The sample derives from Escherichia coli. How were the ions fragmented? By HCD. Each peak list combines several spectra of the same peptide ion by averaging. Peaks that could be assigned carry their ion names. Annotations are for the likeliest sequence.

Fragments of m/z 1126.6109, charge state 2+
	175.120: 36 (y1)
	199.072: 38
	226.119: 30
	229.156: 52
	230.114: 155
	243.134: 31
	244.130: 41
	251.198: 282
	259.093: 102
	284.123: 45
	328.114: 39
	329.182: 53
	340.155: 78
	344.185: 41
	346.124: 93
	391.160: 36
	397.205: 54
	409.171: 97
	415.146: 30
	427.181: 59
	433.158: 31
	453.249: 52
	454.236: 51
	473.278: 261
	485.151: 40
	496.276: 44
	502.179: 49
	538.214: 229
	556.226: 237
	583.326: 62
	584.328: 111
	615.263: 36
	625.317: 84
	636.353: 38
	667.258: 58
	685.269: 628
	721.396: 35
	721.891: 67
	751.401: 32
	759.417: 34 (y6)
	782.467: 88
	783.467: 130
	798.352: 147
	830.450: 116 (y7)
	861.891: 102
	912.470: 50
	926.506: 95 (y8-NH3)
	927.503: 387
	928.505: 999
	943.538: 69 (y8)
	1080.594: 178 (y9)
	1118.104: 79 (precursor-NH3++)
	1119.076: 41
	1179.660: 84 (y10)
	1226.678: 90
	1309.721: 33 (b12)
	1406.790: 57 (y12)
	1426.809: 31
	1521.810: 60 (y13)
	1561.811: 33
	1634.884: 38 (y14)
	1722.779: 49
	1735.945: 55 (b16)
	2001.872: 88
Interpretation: FAQGLTLDNLVHLANQQLTR, 0.90
Order not fixed by the main ion series: F1-T6, N9-L10, N15-Q16, Q17-T19